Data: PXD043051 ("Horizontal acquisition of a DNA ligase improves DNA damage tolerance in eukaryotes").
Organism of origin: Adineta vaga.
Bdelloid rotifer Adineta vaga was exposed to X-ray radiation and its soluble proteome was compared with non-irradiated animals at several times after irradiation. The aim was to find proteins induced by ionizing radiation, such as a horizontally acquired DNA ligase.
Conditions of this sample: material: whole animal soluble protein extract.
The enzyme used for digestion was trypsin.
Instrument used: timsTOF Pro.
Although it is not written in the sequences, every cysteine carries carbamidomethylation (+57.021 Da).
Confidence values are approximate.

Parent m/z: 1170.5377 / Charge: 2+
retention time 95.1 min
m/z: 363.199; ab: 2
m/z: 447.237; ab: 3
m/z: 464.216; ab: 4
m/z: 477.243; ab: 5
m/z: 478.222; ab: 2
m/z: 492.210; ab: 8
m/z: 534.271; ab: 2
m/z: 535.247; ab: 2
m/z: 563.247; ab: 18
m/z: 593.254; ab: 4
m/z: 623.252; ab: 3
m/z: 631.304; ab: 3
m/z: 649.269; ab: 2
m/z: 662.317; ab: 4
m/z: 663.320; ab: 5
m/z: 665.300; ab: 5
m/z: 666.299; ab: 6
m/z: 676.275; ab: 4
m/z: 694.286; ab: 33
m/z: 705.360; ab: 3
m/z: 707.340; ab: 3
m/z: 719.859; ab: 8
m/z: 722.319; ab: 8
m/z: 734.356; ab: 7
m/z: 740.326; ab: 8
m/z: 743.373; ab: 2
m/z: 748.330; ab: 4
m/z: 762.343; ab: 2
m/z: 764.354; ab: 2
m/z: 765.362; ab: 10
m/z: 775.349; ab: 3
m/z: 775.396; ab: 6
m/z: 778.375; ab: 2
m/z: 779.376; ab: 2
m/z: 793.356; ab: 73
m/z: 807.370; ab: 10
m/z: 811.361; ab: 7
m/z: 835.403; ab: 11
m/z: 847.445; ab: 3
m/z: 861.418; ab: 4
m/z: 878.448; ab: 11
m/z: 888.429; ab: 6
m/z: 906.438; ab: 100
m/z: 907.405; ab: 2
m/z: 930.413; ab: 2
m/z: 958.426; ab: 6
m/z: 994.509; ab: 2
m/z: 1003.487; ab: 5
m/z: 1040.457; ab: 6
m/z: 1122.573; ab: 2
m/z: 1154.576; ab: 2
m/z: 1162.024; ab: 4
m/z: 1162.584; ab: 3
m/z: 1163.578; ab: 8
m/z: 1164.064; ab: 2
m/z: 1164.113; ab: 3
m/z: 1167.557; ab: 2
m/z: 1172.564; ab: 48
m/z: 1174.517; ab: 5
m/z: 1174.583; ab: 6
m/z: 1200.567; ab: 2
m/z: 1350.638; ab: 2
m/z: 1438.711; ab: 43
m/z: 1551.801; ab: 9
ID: LFWSNDSGFLSQFAFDDSTR, 99%
Theoretical neutral mass: 2339.0495 Da | Mass error: +4.9 ppm | Intensity explained: 23% | Backbone bonds with an ion: 11 of 19 | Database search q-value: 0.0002 | Precursor neutral mass: 2339.061 Da | Residues the ladder does not order: L1-F2, N5-G8, F9-L10, S11-Q12, S18-R20
Peak identities: {"363.199": "y(3) +STR", "478.222": "y(4) +D", "593.254": "y(5) +D", "740.326": "y(6) +F", "811.361": "y(7) +A", "958.426": "y(8) +F", "1040.457": "y(18)²⁺", "447.237": "b(3) +LFW", "534.271": "b(4) +S", "907.405": "b(8)", "1167.557": "b(10) +FL", "722.319": "y(6)-H2O", "793.356": "y(7)-H2O", "1162.024": "precursor-NH3²⁺"}